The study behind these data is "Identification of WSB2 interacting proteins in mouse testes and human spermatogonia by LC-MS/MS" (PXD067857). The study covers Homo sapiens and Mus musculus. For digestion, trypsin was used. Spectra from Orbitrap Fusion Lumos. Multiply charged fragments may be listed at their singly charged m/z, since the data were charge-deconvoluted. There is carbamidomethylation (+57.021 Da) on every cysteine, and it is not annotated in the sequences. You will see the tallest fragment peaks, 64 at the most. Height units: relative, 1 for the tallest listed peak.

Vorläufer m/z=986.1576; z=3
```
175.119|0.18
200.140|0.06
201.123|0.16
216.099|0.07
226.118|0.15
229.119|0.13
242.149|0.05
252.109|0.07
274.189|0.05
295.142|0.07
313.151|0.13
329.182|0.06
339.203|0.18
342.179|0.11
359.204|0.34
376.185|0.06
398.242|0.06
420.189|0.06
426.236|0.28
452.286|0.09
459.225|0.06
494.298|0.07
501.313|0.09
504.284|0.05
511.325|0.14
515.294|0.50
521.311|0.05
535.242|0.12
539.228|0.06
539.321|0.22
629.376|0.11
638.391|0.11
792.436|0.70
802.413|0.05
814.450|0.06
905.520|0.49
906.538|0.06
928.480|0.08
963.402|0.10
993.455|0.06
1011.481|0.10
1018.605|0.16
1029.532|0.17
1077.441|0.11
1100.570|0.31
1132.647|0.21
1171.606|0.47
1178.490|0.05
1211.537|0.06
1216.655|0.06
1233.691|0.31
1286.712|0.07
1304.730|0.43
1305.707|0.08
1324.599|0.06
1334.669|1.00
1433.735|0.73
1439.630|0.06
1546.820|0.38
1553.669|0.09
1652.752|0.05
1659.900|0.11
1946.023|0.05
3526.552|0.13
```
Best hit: EVFTPWHNPSEDNVATNLIYQQVVR, 0.99
Modified residues: none | Molecular formula: C133H198N36O41 | Monoisotopic mass: 2955.4515 Da | Error: -0.2 ppm | Intensity explained: 37% | Bond coverage: 16 of 24 | From protein: Unconventional myosin-VIIa (Myo7a, P97479) | Protein's organism: Mus musculus | Residues the ladder does not order: E1-V2, T4-N8, P9-E11, Q22-V23
Marked peaks: 792.436 -> y6, 905.520 -> y7, 1304.730 -> y11, 1233.691 -> y10, 1132.647 -> y9, 175.119 -> y1, 1018.605 -> y8, 201.123 -> a2, 229.119 -> b2, 535.242 -> int(PWHN), 629.376 -> y5, 1011.481 -> b8, 501.313 -> y4, 1553.669 -> b13, 1286.712 -> y11-H2O, 1216.655 -> y10-NH3, 1439.630 -> b12, 376.185 -> b3, 420.189 -> int(YQQ), 459.225 -> b4-H2O, 329.182 -> int(TNL), 1324.599 -> b11, 993.455 -> b8-H2O, 504.284 -> int(NLIY), 274.189 -> y2, 1652.752 -> b14, 1946.023 -> y17